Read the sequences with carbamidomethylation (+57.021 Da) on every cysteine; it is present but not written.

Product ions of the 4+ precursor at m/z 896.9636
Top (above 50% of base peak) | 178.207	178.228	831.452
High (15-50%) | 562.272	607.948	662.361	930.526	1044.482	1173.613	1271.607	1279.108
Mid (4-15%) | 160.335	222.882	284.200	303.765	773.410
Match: GILADEDSSRPVWLK[+114.0429]AINCATSGVVGLVNCLR
Match probability: 0.60
Explained peaks: b3 284.200; y4 562.272; y7 831.452; y8 930.526; b10 1044.482

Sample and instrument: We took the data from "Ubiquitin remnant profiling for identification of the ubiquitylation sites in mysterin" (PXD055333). Sample organism: Homo sapiens. Proteins were proteolysed with trypsin. The spectra come from Orbitrap Fusion Lumos, and fragmentation was by HCD.